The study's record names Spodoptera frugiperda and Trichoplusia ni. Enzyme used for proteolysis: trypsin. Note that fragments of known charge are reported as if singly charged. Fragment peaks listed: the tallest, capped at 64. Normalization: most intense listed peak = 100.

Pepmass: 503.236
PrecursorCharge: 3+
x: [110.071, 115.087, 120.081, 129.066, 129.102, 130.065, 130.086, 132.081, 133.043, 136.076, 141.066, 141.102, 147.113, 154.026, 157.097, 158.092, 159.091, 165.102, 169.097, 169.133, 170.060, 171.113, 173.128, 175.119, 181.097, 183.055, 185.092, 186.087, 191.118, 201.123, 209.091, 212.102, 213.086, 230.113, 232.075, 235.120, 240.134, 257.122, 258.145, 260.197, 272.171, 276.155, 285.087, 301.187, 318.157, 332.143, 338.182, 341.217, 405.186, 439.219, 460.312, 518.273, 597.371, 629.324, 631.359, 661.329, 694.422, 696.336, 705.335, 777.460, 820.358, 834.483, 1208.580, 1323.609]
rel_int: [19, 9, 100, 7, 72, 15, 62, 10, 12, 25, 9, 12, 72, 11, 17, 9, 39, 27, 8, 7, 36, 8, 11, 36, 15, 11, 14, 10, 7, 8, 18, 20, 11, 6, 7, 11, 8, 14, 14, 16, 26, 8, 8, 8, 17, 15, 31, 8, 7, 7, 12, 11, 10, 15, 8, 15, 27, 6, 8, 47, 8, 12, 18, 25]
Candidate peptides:
1. SPDNNYRPPEYR, 90%
Molecular formula: C65H94N20O22 | Theoretical neutral mass: 1506.6852 Da | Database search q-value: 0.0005
Labelled peaks:
m/z 175.119: y1
m/z 338.182: y2
m/z 661.329: y5
m/z 1208.580: y9
m/z 1323.609: y10
m/z 185.092: b2
m/z 158.092: y1-NH3
m/z 157.097: a2
m/z 136.076: imm Y